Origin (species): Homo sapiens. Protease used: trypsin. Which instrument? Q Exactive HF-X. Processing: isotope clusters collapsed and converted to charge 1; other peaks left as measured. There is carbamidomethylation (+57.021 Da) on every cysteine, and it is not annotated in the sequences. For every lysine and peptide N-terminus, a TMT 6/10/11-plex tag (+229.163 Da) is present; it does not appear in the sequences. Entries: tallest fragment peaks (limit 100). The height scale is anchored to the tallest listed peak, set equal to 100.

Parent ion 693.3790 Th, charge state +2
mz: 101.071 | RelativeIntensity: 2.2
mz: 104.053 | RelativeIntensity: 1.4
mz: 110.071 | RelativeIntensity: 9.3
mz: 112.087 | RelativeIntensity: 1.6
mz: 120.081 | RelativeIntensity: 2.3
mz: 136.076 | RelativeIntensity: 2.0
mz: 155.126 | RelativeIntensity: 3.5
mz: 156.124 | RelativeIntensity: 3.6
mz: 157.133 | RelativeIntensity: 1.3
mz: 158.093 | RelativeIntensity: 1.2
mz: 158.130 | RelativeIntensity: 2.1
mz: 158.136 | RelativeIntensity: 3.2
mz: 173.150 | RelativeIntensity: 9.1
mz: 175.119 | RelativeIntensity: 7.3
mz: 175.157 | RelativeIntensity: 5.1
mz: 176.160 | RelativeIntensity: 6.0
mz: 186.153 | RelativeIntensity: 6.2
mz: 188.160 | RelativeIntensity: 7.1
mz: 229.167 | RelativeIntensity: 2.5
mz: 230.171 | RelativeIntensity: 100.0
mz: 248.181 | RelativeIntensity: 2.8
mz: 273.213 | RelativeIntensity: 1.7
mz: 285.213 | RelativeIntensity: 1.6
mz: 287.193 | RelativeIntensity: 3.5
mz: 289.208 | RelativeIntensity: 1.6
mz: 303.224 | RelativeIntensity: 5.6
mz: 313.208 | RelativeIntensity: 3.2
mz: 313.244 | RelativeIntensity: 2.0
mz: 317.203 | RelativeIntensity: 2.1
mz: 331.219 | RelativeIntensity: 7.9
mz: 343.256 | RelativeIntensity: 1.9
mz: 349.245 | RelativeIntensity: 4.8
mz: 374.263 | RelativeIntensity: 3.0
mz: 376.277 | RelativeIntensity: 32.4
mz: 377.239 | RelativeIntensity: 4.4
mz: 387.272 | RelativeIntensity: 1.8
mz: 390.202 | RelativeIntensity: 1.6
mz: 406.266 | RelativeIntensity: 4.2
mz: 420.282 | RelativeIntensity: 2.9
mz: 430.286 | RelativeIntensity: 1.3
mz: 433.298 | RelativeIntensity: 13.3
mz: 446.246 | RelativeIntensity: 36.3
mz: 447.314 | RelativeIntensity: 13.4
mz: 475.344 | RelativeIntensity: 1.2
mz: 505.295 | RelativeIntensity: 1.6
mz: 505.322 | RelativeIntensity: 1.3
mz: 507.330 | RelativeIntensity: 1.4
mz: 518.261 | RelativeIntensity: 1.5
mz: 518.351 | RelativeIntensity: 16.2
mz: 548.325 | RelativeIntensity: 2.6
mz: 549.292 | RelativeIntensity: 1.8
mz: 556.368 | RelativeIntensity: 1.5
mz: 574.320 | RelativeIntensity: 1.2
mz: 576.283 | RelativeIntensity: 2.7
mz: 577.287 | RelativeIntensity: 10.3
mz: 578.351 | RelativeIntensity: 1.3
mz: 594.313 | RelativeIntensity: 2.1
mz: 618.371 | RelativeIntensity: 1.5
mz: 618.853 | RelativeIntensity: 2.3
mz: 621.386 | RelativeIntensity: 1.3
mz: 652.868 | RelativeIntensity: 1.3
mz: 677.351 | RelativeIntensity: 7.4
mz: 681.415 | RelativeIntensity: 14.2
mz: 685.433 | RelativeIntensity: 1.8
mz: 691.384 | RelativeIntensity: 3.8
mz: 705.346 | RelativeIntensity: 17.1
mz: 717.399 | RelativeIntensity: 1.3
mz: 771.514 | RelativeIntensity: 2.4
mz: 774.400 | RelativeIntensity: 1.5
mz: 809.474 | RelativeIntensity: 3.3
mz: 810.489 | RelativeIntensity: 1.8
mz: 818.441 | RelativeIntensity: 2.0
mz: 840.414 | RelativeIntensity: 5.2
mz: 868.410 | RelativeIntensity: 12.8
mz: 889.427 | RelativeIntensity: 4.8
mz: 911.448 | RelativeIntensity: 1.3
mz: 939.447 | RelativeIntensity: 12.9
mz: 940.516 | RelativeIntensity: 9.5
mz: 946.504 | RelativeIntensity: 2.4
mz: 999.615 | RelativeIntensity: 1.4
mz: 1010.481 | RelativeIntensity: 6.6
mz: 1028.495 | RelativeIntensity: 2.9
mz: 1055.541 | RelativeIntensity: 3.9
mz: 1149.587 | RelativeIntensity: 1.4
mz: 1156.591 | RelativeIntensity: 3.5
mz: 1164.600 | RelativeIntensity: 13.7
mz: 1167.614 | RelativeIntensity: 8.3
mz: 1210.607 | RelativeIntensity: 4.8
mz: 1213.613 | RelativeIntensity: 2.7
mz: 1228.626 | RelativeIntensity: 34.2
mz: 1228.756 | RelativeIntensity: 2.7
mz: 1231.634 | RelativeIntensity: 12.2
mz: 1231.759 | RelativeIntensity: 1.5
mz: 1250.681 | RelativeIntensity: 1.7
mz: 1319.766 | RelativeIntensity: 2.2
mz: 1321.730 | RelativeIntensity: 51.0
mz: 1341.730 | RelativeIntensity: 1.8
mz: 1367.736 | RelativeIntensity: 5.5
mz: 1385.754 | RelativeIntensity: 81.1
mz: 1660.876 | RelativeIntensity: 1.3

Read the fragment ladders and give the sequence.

The 2+ precursor ion, m/z 693.3790, has neutral mass 1384.743 Da.

y series, read from the C-terminus, starting from water plus a proton (19.018):
y1 376.277: +357.259 = K(+229.16)
y2 447.314: +71.037 = A
y3 518.351: +71.037 = A
y4 681.415: +163.064 = Y
y5 809.474: +128.059 = Q
y6 940.516: +131.042 = M
y7 1055.541: +115.025 = D
From the end of the y ladder to the whole peptide (MH+): 330.21 = T with the terminal +229.16

Reading the b ions from the N-terminus, with a proton (1.007) as the start:
b1 331.219: +330.212 = T with the terminal +229.16
b2 446.246: +115.027 = D
b3 577.287: +131.041 = M
b4 705.346: +128.059 = Q
b5 868.410: +163.064 = Y
b6 939.447: +71.037 = A
b7 1010.481: +71.034 = A
Spacing between the final b ion and MH+ minus water: 357.26 = K(+229.16)

The matching peptide is TDMQYAAK; 1384.743 Da is its calculated mass.

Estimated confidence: 99%
Ion assignments:
101.07 Imm-Q
104.05 Imm-M
136.08 Imm-Y
230.17 cleaved tag
303.22 a1
331.22 b1
376.28 y1
430.29 y2-NH3
446.25 b2
447.31 y2
518.35 y3
549.29 a3
577.29 b3
677.35 a4
681.42 y4
705.35 b4
809.47 y5
840.41 a5
868.41 b5
911.45 a6
939.45 b6
940.52 y6
1010.48 b7
1055.54 y7
1385.75 parent